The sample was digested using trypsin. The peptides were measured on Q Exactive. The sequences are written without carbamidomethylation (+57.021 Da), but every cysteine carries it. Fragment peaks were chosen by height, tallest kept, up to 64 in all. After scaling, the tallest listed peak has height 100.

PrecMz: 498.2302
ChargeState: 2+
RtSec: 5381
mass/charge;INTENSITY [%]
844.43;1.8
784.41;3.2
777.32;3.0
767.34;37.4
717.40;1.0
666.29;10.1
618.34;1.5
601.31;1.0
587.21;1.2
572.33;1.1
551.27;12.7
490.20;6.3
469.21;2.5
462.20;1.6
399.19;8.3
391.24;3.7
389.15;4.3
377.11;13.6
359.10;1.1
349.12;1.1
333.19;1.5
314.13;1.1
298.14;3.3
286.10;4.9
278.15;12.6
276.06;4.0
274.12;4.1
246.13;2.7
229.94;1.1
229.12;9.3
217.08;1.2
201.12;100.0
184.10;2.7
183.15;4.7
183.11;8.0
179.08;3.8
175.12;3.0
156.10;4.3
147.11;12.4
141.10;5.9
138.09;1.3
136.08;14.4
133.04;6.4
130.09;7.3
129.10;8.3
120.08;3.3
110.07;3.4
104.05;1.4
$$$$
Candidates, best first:
- DLTDCLMK - 99%
Share of listed intensity explained: 74%; Backbone bonds with an ion: 6 of 7; Neutral mass: 994.446 Da
Assignments: 104.05 is imm(M), 129.10 is y1-H2O, 130.09 is y1-NH3, 133.04 is imm(C(cam)), 147.11 is y1, 201.12 is a2, 217.08 is TD internal, 229.12 is b2, 246.13 is CL-CO internal, 274.12 is CL internal, 276.06 is DC internal, 278.15 is y2, 359.10 is TDC-H2O internal, 377.11 is TDC internal, 389.15 is DCL internal, 391.24 is y3, 490.20 is LTDC internal, 551.27 is y4, 587.21 is b5-H2O, 666.29 is y5, 767.34 is y6